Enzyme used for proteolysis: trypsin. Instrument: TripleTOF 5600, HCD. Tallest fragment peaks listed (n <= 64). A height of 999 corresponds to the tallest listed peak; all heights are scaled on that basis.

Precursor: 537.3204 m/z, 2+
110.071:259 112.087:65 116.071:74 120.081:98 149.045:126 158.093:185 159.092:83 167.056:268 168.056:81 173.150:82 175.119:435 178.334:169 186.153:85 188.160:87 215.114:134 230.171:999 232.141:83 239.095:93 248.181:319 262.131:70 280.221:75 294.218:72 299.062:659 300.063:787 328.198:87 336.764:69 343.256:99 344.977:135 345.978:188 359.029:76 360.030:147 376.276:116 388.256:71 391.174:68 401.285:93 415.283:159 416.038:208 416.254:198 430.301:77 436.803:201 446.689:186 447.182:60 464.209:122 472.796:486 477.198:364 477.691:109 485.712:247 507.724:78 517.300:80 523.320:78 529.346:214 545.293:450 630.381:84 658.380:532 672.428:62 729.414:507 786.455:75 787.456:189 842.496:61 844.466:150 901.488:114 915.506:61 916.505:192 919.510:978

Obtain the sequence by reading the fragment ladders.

The precursor ion at m/z 537.3204 carries charge 2+, so its neutral mass is 1072.626 Da.

y series from the C-terminal end, starting value H2O + H+ (19.018):
y1 175.119: +156.101 = R
y2 232.141: +57.022 = G
y? 529.346: +297.205 = an unresolved gap
From the end of the y ladder to the whole peptide (MH+): 544.29 = a gap, perhaps E + W, after taking off the terminal +229.16

b-ion ladder, read starting at the N-terminus, from a single proton (1.007):
b1 416.254: +415.247 = W with the terminal +229.16
b2 545.293: +129.039 = E
b3 658.380: +113.087 = L/I
b4 729.414: +71.034 = A
b5 842.496: +113.082 = L/I
Between the last b ion and the whole peptide (MH+ - H2O): 213.13 = a gap, perhaps G + R, or N + V

Peptide matched to the spectrum: (tmt)-WELALGR, computed mass 1072.623 Da. The masses do not tell L from I, so that choice is not read from the ladders.

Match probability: 0.99
Ion assignments: 175.119 y1, 232.141 y2, 529.346 y5, 416.254 b1, 545.293 b2, 658.380 b3, 729.414 b4, 842.496 b5, 158.093 y1-17, 215.114 y2-17, 328.198 y3-17, 388.256 a1, 517.300 a2, 630.381 a3, 112.087 immonium R-17, 159.092 immonium W, 230.171 intact tag